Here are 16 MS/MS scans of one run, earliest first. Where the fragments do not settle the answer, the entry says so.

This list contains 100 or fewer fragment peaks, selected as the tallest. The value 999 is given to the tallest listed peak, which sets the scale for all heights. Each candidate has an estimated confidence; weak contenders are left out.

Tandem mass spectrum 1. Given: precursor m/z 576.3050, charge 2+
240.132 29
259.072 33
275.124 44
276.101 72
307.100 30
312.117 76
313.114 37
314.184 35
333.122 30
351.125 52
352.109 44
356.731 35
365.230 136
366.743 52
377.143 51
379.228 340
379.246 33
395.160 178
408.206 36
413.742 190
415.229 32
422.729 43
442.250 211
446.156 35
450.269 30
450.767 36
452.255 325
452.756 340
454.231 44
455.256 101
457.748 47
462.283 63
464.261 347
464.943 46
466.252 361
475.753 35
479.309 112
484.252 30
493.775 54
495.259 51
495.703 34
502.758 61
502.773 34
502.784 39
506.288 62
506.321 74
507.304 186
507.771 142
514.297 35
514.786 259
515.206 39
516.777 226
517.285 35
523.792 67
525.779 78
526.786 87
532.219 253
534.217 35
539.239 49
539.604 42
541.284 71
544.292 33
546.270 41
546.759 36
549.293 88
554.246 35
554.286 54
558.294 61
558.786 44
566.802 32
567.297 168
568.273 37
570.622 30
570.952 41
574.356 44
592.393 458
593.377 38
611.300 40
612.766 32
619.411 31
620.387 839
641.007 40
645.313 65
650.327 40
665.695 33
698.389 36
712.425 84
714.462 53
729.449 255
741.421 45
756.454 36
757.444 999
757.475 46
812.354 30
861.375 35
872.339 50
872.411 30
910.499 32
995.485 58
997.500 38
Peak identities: y3 +C[+71.0371]TT 395.160, y4 +H 532.219, y5 +L 645.313, y9 995.485, b5 507.304, b6 +L 620.387, b7 +H 757.444, b7++ 379.228, b8++ +C[+71.0371] 466.252, b9++ +T 516.777, y3-H2O 377.143, b9-H2O++ 507.771, a5 479.309, a6 592.393, a7 729.449, precursor-H2O++ 567.297
Best hit: RPPGVLHC[+71.0371]TT - 0.99
Calculated mass: 1150.5917 Da | Intensity explained: 47% | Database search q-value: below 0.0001 | Cleavage: one end was not made by the enzyme

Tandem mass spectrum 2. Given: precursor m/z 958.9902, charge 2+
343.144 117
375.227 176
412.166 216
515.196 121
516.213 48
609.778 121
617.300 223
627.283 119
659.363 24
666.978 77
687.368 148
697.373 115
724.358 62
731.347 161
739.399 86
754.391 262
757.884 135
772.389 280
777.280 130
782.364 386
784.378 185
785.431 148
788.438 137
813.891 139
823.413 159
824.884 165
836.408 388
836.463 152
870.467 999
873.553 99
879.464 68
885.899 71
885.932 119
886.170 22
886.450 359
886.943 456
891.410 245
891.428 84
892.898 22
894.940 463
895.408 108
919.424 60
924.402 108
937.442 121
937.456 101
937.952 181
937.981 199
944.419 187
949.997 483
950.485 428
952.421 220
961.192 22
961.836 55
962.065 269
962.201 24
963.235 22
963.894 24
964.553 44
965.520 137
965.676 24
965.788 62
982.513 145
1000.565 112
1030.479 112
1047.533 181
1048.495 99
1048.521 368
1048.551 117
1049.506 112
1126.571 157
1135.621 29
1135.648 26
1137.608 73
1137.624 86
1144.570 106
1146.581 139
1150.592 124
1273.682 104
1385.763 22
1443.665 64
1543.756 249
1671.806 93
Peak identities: y3 +EVK 375.227, y6 +GQV 659.363, y9 +PGG 870.467, y11 +HK 1135.621, y13 +IH 1385.763, b8 782.364, b9 +H 919.424, b10 +K 1047.533, b11 +P 1144.570, b17 1671.806, b17++ 836.408, b18++ +V 885.932, b4-H2O 343.144, b6-NH3 515.196, b7-H2O 627.283, b10-NH3 1030.479, b11-H2O 1126.571, a9 891.428, precursor-H2O++ 949.997, precursor-NH3++ 950.485
Best hit: CGSLGNIHHKPGGGQVEVK - 0.99
Calculated mass: 1915.9687 Da | Intensity explained: 33%

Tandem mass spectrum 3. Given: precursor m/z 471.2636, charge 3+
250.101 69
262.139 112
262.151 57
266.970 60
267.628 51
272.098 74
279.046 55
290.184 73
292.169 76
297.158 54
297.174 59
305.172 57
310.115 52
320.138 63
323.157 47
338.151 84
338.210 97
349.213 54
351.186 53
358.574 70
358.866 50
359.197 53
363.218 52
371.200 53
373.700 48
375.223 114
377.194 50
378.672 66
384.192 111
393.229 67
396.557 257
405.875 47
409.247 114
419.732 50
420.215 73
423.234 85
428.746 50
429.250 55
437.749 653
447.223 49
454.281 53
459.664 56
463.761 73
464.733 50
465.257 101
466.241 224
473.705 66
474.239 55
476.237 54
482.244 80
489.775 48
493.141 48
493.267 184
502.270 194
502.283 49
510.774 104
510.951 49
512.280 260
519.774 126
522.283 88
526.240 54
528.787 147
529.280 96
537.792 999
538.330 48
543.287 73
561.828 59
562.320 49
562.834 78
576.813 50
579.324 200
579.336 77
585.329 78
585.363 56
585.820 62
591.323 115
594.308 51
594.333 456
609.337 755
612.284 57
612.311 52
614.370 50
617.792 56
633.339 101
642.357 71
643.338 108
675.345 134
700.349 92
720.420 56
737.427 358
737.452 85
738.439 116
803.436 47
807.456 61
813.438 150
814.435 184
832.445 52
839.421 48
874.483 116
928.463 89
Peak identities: y2 +DK 262.139, y3 +I 375.223, y4 +H 512.280, y5 +P 609.337, y5++ 305.172, y6 +K 737.427, y7 +H 874.483, y7++ 437.749, y8++ +E 502.270, y9++ +A 537.792, y10++ +I 594.333, y10+++ 396.557, b3 +[-18.0106]-ELI 338.210, b4 +A 409.247, b6 +EH 675.345, b7 +K 803.436, b11++ 633.339, y5-H2O 591.323, y7-H2O++ 428.746, y8-H2O++ 493.267, y9-H2O++ 528.787, y9-NH3++ 529.280, y10-H2O++ 585.329, y10-NH3++ 585.820, y11-NH3++ 642.357, b9-NH3++ 510.774, precursor-H2O+++ 465.257, internal AEHK 466.241
Best hit: [-18.0106]-ELIAEHKPHIDK - 0.75

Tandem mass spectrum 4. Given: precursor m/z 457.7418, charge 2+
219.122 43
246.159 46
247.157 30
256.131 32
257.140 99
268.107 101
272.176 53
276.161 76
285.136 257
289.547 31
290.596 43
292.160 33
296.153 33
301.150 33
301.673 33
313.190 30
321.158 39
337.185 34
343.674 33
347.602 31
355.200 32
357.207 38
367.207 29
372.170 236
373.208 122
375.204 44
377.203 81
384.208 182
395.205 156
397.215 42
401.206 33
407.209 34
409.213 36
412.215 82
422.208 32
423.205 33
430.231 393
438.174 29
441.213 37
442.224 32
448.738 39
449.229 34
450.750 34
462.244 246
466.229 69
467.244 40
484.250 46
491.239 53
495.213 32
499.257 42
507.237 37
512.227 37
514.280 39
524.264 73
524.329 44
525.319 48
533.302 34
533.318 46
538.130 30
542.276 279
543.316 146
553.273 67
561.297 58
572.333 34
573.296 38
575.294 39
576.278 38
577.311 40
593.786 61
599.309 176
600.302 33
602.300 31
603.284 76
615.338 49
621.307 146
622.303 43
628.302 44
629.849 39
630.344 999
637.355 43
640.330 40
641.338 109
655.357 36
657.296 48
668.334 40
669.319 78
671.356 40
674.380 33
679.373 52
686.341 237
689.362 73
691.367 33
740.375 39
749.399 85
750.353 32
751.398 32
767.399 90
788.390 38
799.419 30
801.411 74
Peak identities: y2 +EK 276.161, y3 +P 373.208, y4 +G 430.231, y5 +L 543.316, y6 +S 630.344, y7 +H 767.399, y7++ 384.208, b2 +FH 285.136, b3 +S 372.170, b5 +LG 542.276, y3-H2O 355.200, y4-H2O 412.215, y7-H2O 749.399, y7-H2O++ 375.204, b4-H2O 467.244, b5-H2O 524.264, b6-H2O 621.307, b7-H2O 750.353, a2 257.140, a5 514.280, precursor-H2O++ 448.738, precursor-NH3++ 449.229, internal HSLG 395.205
Best hit: FHSLGPEK - 0.99
Calculated mass: 913.4658 Da | Intensity explained: 49% | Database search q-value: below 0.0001 | Cleavage: one end was not made by the enzyme

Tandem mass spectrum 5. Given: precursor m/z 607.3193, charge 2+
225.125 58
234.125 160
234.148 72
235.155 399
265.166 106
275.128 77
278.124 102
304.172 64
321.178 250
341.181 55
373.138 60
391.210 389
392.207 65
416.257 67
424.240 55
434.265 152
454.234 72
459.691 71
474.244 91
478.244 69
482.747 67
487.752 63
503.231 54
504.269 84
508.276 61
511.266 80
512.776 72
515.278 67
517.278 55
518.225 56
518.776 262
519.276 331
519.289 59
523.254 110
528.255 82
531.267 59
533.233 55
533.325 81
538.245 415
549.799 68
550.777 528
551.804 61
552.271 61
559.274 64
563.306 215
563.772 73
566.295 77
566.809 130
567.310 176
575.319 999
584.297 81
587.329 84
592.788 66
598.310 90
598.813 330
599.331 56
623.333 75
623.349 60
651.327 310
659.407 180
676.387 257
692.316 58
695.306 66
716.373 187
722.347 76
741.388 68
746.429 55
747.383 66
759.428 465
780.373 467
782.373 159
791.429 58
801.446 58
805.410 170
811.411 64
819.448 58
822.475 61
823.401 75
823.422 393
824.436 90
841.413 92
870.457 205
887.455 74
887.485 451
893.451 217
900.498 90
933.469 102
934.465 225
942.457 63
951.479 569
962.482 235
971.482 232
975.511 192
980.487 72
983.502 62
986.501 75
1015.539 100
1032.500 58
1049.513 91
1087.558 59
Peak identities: no ion series assigned
Best hit: none found

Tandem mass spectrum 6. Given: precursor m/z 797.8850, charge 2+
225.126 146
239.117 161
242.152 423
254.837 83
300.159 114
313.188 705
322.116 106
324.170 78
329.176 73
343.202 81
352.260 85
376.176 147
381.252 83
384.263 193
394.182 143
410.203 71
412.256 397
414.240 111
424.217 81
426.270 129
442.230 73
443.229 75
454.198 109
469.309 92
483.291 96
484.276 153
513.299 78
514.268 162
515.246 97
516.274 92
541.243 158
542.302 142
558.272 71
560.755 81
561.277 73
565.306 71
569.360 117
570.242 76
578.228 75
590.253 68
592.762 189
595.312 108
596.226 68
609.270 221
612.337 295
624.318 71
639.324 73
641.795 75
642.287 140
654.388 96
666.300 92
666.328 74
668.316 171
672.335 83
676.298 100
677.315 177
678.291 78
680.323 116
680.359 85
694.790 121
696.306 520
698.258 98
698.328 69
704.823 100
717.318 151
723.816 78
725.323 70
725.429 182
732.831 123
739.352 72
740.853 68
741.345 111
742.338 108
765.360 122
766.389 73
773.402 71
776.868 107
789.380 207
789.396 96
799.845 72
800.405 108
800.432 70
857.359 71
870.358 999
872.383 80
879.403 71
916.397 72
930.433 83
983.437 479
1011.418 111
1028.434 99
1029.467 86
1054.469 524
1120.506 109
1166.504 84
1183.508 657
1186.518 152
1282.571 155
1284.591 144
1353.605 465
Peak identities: y3 +HTH 394.182, y5 +SQ 609.270, y6 +S 696.306, y7 +C[+71.0371] 870.358, y8 +L 983.437, y9 +A 1054.469, y10 +E 1183.508, y11 +V 1282.571, y11++ 641.795, y12 +A 1353.605, y12++ 677.315, y13++ +Q 741.345, b2 +LQ 242.152, b3 +A 313.188, b4 +V 412.256, b6 +EA 612.337, b7 +L 725.429, y2-H2O 239.117, y3-H2O 376.176, y6-H2O 678.291, y10-NH3 1166.504, y12-H2O++ 668.316, y13-NH3++ 732.831, b2-NH3 225.126, b6-NH3 595.312, a4 384.263, precursor-NH3++ 789.380
Best hit: LQAVEALC[+71.0371]SSQHTH - 0.99
Calculated mass: 1593.7569 Da | Intensity explained: 53% | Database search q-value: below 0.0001 | Cleavage: one end was not made by the enzyme

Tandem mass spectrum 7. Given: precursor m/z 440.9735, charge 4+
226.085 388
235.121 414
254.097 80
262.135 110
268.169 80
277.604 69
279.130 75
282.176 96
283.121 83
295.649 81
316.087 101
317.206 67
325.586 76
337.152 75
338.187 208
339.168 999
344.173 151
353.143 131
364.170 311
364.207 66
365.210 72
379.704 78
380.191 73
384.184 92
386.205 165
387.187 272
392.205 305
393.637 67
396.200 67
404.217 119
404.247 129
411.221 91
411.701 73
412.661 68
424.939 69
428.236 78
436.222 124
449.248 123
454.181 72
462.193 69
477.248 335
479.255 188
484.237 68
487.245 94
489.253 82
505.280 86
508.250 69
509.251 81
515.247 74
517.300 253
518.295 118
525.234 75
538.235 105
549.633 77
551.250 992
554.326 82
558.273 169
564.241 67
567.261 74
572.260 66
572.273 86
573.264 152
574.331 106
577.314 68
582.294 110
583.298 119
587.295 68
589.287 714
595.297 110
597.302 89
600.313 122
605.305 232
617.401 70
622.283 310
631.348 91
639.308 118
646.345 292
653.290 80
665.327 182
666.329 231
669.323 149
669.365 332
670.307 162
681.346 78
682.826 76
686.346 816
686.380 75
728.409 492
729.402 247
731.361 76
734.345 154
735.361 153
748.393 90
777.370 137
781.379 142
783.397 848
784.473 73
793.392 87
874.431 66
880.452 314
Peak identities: y3 +QEK 404.217, y4 +I 517.300, y5 +E 646.345, y6 +H 783.397, y6++ 392.205, y7 +P 880.452, b2 +QD[-18.0106] 226.085, b3 +L 339.168, b4 +P 436.222, b5 +D 551.250, b6 +A 622.283, b10++ 558.273, y3-H2O 386.205, y3-NH3 387.187, y10-NH3++ 597.302, internal AMKP 428.236, internal PHEI 477.248, internal PHEIQ 605.305
Best hit: QD[-18.0106]LPDAMKPHEIQEK - 0.45 or QDLPD[-18.0106]AMKPHEIQEK - 0.35

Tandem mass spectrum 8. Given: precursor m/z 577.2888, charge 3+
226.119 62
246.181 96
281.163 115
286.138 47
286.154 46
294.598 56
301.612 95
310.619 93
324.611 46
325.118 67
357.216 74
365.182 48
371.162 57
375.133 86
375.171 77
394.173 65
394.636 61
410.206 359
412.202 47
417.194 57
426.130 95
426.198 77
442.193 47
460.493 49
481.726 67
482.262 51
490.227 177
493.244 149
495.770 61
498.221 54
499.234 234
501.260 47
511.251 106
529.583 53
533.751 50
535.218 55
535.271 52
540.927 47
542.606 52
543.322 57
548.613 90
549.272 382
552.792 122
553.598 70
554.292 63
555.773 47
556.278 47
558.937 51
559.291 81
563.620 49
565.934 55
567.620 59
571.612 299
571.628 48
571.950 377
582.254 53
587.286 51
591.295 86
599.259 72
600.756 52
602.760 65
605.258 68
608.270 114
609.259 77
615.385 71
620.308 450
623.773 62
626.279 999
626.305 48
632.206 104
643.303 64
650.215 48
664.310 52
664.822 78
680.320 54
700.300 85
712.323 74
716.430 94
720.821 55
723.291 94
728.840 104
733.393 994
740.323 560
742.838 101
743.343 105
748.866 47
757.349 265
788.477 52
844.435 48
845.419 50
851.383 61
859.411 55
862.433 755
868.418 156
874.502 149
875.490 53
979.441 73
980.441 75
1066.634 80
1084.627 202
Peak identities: y2 +VK 246.181, y4 +C[+71.0371]E 549.272, y5 +A 620.308, y6 +L 733.393, y7 +E 862.433, y8++ +K 495.770, y9++ +N 552.792, b5 511.251, b6 +D 626.279, b7 +N 740.323, b8 +K 868.418, b9++ +E 499.234, b10++ +L 555.773, b11++ +A 591.295, b13++ +C[+71.0371]E 742.838, y3-H2O 357.216, b3-H2O 281.163, b4-H2O 410.206, b5-H2O 493.244, b6-H2O 608.270, b7-NH3 723.291, b8-NH3 851.383, b8-NH3++ 426.198, b9-H2O 979.441, b9-NH3 980.441, b9-H2O++ 490.227, a7 712.323, precursor-NH3+++ 571.612, internal AC[+71.0371]E 375.133, b10++ isotope 556.278, precursor-NH3+++ isotope 571.950, b13++ isotope 743.343
Best hit: QGLET[-18.0106]DNKELAC[+71.0371]EVK - 0.60 or QGLE[-18.0106]TDNKELAC[+71.0371]EVK - 0.25 or QGLETD[-18.0106]NKELAC[+71.0371]EVK - 0.05

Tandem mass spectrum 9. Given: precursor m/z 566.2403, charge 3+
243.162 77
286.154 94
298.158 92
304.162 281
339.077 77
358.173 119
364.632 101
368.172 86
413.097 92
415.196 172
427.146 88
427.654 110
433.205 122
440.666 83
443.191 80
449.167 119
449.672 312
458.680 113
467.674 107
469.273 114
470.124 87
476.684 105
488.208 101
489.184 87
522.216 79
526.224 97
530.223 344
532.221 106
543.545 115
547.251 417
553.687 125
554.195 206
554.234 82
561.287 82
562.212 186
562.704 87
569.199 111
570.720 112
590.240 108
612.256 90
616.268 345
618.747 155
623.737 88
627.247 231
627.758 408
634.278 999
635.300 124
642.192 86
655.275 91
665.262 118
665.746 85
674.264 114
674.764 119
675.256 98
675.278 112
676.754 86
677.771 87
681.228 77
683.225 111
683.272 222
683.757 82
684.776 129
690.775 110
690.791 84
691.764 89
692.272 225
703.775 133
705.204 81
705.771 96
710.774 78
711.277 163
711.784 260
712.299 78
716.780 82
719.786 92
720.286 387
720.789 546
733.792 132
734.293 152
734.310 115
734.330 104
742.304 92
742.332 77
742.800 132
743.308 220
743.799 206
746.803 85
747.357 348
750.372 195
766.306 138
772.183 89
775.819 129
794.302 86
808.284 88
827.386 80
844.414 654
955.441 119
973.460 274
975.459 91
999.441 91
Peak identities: y2 +ER 304.162, y3 +E 433.205, y4 +N 547.251, y5 +S 634.278, y6 +L 747.357, y7 +P 844.414, y9++ +NE[+52.9115] 570.720, y10++ +L 627.247, y11++ +E 691.764, y12++ +T 742.304, y2-H2O 286.154, y3-H2O 415.196, y4-NH3 530.223, y5-H2O 616.268, y7-NH3 827.386, y10-NH3++ 618.747, y11-NH3++ 683.272, y12-NH3++ 733.792, y12-NH3++ isotope 734.293, y12++ isotope 742.800, y12++ 2nd isotope 743.308
Best hit: NVTELNEPLSNEER with an iron(III) ion in place of three protons (+52.911 Da); the site is not settled - 0.90

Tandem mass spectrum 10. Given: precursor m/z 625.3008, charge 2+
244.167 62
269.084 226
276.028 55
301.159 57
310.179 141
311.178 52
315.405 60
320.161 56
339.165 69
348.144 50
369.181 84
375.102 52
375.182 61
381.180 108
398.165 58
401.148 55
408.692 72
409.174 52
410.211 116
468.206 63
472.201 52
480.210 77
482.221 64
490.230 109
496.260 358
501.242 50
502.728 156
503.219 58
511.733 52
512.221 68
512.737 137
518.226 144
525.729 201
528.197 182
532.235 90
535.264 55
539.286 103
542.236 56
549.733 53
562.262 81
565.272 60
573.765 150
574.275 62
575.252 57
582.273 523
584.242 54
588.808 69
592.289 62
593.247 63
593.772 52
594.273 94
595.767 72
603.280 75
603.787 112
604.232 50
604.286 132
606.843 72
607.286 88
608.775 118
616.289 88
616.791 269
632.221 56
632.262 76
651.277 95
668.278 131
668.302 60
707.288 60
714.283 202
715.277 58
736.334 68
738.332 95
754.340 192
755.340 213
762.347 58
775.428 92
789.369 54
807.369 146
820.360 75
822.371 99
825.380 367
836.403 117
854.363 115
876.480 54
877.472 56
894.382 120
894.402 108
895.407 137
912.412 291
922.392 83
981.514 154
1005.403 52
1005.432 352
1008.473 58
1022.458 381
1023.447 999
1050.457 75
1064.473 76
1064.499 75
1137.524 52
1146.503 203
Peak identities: no ion series assigned
Best hit: no peptide assigned

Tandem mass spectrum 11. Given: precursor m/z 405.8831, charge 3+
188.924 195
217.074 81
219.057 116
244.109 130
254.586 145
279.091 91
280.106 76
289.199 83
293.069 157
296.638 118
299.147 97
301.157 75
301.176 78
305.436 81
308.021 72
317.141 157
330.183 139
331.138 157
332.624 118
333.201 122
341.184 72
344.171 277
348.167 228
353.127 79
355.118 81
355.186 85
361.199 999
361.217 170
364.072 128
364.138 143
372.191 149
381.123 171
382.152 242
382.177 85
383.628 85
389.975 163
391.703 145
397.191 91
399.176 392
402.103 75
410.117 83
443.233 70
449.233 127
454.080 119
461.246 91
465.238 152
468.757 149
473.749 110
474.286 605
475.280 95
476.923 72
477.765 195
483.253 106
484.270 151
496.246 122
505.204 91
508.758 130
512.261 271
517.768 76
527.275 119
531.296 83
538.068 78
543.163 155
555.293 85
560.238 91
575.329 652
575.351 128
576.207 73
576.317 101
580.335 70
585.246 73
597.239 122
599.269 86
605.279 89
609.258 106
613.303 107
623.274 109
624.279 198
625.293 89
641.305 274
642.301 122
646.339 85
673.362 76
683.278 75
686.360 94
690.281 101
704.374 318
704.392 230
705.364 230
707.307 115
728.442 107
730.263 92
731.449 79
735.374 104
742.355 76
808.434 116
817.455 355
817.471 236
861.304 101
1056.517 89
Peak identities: y2 +WR 361.199, y3 +I 474.286, y4 +T 575.329, y5 +E 704.374, y6 +L 817.455, y7++ +H 477.765, b3 +FNH 399.176, b4 +L 512.261, b5 +E 641.305, b6 +T 742.355, y2-NH3 344.171, y5-H2O 686.360, y7-H2O++ 468.757, b2-H2O 244.109, b3-NH3 382.152, b5-NH3 624.279, a4 484.270
Best hit: FNHLETIWR - 0.99
Calculated mass: 1214.6196 Da | Intensity explained: 37% | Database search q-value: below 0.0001 | Cleavage: one end was not made by the enzyme

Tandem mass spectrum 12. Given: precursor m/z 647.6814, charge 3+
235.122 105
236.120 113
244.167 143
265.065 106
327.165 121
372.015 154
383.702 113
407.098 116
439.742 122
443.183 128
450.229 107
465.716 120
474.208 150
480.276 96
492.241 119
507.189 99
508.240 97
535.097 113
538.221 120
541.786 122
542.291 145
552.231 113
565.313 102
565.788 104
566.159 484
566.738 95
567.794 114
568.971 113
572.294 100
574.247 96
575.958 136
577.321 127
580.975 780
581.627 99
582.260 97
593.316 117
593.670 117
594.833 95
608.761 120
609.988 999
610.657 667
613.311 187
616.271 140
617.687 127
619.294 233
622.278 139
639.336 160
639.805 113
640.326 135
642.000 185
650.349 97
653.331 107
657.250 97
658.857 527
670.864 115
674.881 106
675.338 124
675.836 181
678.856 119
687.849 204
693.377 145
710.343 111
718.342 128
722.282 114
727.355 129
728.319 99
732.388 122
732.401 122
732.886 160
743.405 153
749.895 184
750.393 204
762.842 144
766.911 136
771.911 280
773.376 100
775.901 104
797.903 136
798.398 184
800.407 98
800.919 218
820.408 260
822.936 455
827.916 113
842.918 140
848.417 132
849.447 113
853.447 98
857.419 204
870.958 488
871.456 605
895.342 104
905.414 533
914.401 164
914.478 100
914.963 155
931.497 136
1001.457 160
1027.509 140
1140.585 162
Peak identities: y11++ 674.881, y12++ +H 743.405, y13++ +G 771.911, y15++ +PT 870.958, y15+++ 580.975, y16++ +S 914.478, y16+++ 609.988, b6 593.316, b9-H2O 931.497, b14-H2O++ 749.895, b14-NH3++ 750.393, a6 565.313, precursor-NH3+++ 642.000, y15++ isotope 871.456
Best hit: ISPTGHSLRPLDLEFMK - 0.55

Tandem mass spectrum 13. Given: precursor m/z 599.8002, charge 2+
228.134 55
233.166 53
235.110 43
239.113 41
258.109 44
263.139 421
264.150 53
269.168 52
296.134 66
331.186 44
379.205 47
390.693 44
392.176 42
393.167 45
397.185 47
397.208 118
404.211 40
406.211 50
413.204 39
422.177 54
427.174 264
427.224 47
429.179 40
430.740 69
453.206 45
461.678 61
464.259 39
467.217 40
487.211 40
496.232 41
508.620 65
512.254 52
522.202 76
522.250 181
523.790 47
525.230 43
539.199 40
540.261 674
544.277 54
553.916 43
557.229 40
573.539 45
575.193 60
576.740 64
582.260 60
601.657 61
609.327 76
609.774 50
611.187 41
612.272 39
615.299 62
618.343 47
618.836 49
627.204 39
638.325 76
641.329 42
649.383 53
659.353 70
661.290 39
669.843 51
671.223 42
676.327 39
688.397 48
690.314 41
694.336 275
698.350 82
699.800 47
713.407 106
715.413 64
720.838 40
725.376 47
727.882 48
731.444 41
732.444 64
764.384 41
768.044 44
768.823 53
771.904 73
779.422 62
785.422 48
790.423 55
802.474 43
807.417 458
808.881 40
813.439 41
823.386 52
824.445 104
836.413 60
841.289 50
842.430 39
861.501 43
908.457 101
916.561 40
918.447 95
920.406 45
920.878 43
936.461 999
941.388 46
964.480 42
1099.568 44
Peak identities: y2 +PF 263.139, y3 +E 392.176, b2 +TH 239.113, b3 +G 296.134, b4 +M 427.174, b5 +L 540.261, b7 +PG 694.336, b8 +L 807.417, b8++ 404.211, b9 +E 936.461, y5-H2O 544.277, y6-H2O 641.329, b5-H2O 522.250, b7-H2O 676.327, b9-H2O 918.447, a8 779.422, internal PGLE 397.208
Best hit: THGMLPGLEPF - 0.99
Calculated mass: 1197.5852 Da | Intensity explained: 47% | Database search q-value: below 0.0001 | Cleavage: one end was not made by the enzyme

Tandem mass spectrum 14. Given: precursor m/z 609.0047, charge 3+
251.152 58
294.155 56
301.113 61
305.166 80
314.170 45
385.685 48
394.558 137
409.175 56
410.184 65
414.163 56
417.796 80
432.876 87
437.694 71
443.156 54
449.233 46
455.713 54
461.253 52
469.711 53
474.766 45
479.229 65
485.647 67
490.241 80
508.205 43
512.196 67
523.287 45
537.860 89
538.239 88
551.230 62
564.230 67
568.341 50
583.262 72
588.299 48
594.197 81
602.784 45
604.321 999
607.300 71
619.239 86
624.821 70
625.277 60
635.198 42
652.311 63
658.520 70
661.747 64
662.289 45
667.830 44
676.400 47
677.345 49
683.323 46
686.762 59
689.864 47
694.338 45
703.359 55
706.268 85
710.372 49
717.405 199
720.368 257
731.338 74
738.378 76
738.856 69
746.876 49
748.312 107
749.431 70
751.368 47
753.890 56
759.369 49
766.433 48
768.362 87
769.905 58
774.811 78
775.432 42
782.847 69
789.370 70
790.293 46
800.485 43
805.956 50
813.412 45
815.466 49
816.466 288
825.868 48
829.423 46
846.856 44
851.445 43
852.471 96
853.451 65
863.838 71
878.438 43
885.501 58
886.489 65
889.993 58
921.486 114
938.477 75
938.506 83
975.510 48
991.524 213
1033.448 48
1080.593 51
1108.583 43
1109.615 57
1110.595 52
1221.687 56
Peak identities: y5 604.321, y6 +I 717.405, b7 738.378, b12 1221.687, y4-NH3 490.241, b7-H2O 720.368, b10-H2O 991.524
Best hit: GDIHTTLLSAVIPNAFR - 0.90
Calculated mass: 1823.9894 Da | Intensity explained: 24% | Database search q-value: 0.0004 | Cleavage: one end was not made by the enzyme

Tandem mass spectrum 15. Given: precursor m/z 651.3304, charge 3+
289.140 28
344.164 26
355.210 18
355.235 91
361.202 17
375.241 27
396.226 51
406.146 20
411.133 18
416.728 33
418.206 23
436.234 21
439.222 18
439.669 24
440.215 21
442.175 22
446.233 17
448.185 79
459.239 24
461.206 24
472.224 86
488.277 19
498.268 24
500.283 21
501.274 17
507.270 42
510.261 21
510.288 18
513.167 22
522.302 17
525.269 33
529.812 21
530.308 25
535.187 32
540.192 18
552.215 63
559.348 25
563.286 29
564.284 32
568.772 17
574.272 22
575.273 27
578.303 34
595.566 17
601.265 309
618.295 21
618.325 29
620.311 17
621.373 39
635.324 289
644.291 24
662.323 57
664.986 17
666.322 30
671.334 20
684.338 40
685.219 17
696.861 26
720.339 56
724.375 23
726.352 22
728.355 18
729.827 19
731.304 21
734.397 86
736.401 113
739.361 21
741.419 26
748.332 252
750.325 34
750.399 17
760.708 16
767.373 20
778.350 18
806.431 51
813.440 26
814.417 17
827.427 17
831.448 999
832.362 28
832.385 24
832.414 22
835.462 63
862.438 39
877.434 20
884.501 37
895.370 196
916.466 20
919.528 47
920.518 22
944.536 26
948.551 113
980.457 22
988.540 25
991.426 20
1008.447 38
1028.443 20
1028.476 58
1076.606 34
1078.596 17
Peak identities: y3 +NFR 436.234, y4 +A 507.270, y5 +A 578.303, y6 +G 635.324, y7 +V 734.397, y8 +P 831.448, y9 +L 944.536, b3 +[+27.9949]-LAM 344.164, b4 +Q 472.224, b5 +E 601.265, b6 +F 748.332, b7 +M[+15.9949] 895.370, b8 +I 1008.447, y6-NH3 618.295, y8-NH3 814.417, b6-NH3 731.304, b8-NH3 991.426, a6 720.339, a8 980.457, internal PVGAA 396.226, internal QEFM[+15.9949] 552.215
Best hit: [+27.9949]-LAMQEFM[+15.9949]ILPVGAANFR - 0.90
Calculated mass: 1950.9696 Da | Intensity explained: 54% | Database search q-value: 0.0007

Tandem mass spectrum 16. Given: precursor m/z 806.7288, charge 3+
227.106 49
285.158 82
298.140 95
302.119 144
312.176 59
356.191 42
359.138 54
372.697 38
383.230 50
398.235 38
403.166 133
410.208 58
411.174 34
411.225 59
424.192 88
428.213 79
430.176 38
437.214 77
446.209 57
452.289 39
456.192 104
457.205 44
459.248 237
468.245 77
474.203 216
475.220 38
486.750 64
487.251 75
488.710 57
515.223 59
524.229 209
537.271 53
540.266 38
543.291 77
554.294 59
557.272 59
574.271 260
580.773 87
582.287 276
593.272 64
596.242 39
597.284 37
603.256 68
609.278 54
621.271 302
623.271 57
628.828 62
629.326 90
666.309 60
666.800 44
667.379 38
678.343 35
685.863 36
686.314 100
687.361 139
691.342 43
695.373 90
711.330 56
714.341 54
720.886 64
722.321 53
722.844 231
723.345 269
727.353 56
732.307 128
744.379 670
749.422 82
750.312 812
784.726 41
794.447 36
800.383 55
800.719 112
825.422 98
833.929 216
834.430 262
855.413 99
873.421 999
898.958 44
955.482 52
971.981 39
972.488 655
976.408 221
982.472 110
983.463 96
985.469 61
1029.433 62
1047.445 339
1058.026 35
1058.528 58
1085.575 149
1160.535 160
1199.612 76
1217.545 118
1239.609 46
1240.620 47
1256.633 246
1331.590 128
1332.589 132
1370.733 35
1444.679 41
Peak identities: y9 1199.612, y10 +G 1256.633, y10++ 628.828, b9 1160.535, b9++ 580.773, b10 +G 1217.545, b10++ 609.278, b11 +D 1332.589, b11++ 666.800, b12++ +I 723.345, y10-NH3 1239.609, b3-H2O 298.140, b5-H2O 524.229, b12-H2O++ 714.341, precursor-NH3+++ 800.383, y10++ isotope 629.326, precursor-NH3+++ isotope 800.719, y10-NH3 isotope 1240.620
Best hit: SVEEPREFWGDIAKEFYWK at M+2 - 0.30

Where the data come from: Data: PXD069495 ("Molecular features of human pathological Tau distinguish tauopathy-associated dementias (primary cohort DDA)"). Species sampled: Homo sapiens. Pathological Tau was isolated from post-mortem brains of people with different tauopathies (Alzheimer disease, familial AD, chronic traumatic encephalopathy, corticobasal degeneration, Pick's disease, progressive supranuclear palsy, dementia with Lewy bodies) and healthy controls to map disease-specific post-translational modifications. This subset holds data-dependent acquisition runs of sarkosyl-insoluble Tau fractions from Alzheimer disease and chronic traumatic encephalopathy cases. Recorded for this sample: material: cerebral cortex; clinical group: chronic traumatic encephalopathy; extract: sarkosyl-insoluble fraction. Cleaved with trypsin. Instrument used: timsTOF Pro.